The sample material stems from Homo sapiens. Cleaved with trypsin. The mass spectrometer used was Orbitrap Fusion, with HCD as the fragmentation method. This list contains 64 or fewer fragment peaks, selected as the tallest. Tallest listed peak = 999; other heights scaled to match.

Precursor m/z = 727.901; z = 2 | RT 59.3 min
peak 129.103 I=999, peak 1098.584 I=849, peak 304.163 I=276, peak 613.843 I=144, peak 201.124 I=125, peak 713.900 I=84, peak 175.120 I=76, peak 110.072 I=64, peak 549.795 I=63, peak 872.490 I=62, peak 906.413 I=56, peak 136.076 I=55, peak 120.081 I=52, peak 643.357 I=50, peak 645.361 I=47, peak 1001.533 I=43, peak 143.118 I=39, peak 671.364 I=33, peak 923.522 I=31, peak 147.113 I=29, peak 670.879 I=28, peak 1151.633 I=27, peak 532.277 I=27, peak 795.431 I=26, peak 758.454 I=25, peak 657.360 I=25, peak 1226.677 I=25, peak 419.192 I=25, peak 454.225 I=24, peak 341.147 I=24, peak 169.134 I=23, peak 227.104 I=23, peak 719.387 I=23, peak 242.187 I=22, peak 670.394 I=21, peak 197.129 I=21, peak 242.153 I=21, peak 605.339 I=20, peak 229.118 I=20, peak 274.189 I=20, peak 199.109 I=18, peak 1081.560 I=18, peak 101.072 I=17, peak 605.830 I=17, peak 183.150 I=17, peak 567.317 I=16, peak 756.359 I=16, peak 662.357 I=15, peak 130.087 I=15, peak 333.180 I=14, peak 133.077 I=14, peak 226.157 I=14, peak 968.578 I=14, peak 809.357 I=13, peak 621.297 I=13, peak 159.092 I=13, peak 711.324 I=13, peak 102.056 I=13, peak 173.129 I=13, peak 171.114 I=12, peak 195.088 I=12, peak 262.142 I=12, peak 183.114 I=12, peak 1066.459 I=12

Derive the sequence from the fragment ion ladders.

The precursor m/z of 727.901 at charge 2+ translates to a neutral mass of 1453.787 Da.

y series read C-terminus first; origin at water plus a proton (19.018):
y1 175.120: +156.102 = R
y2 304.163: +129.043 = E
y3 419.192: +115.029 = D
y4 532.277: +113.085 = L/I
y5 645.361: +113.084 = L/I
y6 758.454: +113.093 = L/I
y7 872.490: +114.036 = N
y8 1001.533: +129.043 = E
y9 1098.584: +97.051 = P
y10 1226.677: +128.093 = K
Last y -> MH+ (whole peptide): 228.12 = a gap consistent with D + L/I, or E + V

b series read N-terminus first; origin at a proton (1.007):
b2 229.118: +228.111 = a gap consistent with D + L/I, or E + V, or M + P
b ion 923.522: +694.404 = unidentified residues
b ion 1151.633: +228.111 = a gap consistent with D + L/I, or E + V, or M + P
The gap from the last b ion to the whole peptide (MH+, less water) is 285.15, which corresponds to a gap consistent with E + R, or V + W

The steps fix <gap 228.111>KPENLLLDER, where a mass stands for residues that they leave open. Each L may be isoleucine.

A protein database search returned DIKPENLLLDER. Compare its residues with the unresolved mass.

- DI: calculated 228.111, observed 228.111
Total: 1453.778 Da calculated, 1453.787 Da from the precursor.

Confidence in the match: firm
Peak assignments: 102.056 is E immonium, 175.120 is y(1), 199.109 is int PE-CO, 201.124 is a(2), 226.157 is int KP, 227.104 is int PE, 229.118 is b(2), 242.187 is int IK, 304.163 is y(2), 341.147 is int PEN, 419.192 is y(3), 532.277 is y(4), 549.795 is y(9)^2+, 567.317 is b(10)-H2O^2+, 605.339 is y(10)-NH3^2+, 613.843 is y(10)^2+, 645.361 is y(5), 670.394 is y(11)^2+, 719.387 is parent-NH3^2+, 758.454 is y(6), 872.490 is y(7), 923.522 is b(8), 1001.533 is y(8), 1081.560 is y(9)-NH3, 1098.584 is y(9), 1151.633 is b(10), 1226.677 is y(10)